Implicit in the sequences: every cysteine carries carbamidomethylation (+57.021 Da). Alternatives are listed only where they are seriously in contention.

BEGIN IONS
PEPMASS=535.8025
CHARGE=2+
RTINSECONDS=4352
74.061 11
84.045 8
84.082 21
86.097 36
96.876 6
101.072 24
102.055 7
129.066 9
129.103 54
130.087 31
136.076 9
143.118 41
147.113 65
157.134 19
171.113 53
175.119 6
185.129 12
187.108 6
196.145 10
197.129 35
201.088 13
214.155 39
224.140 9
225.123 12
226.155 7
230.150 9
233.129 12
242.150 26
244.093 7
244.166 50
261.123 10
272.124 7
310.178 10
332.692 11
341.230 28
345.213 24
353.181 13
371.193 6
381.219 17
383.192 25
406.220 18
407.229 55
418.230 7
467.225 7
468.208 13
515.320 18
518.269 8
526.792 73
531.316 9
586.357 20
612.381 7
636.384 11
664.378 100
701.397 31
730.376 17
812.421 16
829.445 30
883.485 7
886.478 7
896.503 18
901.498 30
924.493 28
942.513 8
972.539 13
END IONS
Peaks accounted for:
- imm E-H2O, 84.045
- imm K-NH3, 84.082
- imm L/I, 86.097
- imm E, 102.055
- y1-H2O, 129.103
- y1-NH3, 130.087
- imm Y, 136.076
- y1, 147.113
- a2, 157.134
- b2, 185.129
- y2, 310.178
- b6++, 332.692
- b3, 341.230
- b7++, 381.219
- y3, 407.229
- a6, 636.384
- b6, 664.378
- y6, 730.376
- y7, 886.478
- a8, 896.503
- b8, 924.493
Peptide matches:
#1 AIRPPEPYK (98%)
Formula: C50H79N13O13
Monoisotopic mass: 1069.5920 Da
Mass error: -1.5 ppm
Backbone bonds with an ion: 5 of 8
Probable co-eluting peptide: QIQDAGITPK (2+, m/z 535.80): b2 242.150, y2 244.166, y3 345.213, y5 515.320, y6 586.357, y8 829.445

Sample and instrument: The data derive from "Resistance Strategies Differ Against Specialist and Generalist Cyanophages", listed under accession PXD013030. Sample details: organism: Synechococcus; treatment: cyanophage infection. Enzyme used for proteolysis: trypsin. The fragmentation method was HCD, and the measurements were made on Q Exactive.